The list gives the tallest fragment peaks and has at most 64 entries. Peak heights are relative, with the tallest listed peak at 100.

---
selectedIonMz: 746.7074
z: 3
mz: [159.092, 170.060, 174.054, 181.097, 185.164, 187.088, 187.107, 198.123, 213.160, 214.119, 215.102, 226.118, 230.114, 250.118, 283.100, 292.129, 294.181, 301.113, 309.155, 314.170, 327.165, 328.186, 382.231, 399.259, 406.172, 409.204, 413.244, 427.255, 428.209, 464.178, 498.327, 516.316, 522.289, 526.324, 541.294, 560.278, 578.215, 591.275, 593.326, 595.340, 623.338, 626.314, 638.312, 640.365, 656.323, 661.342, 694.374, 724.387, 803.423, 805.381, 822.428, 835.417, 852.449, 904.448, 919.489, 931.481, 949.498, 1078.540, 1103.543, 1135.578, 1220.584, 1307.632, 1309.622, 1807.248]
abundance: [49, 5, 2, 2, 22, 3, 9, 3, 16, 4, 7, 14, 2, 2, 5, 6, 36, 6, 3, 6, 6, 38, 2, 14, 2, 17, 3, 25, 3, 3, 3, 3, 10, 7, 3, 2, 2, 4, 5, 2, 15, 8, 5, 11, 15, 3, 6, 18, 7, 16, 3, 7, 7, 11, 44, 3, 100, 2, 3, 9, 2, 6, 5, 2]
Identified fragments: 294.181 y_2; 409.204 y_3; 522.289 y_4; 623.338 y_5; 724.387 y_6; 852.449 y_7; 949.498 y_8; 1135.578 y_9; 1307.632 y_11; 213.160 b_2; 328.186 b_3; 427.255 b_4; 526.324 b_5; 640.365 b_6; 803.423 b_7; 931.481 b_8; 1103.543 b_10; 835.417 y_7-NH3; 185.164 a_2; 399.259 a_4; 498.327 a_5; 187.107 int. DV-CO; 198.123 int. PQ-CO; 214.119 int. VN; 215.102 int. DV; 226.118 int. PQ; 230.114 int. QT; 292.129 int. YQ; 301.113 int. QGD; 309.155 int. PQT-H2O; 314.170 int. DVV; 327.165 int. PQT; 406.172 int. NYQ; 464.178 int. YQGD; 541.294 int. PQTTI; 656.323 int. PQTTID; 159.092 Imm-W
Leading candidate: VLDVVNYQGDWPQTTIDFK (prob. 75%)

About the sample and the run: The sample was taken from Flavobacterium johnsoniae. Sample details: strain: CJ1827 (streptomycin-resistant derivative of ATCC 17061); material: cell lysate; medium: Casitone Yeast Extract (CYE); extract: anti-GFP co-immunoprecipitation after DSSO cross-linking. Protein cleavage by trypsin. Instrument for these spectra: Q Exactive Plus. The software merged each recognised isotope cluster into one peak at charge 1.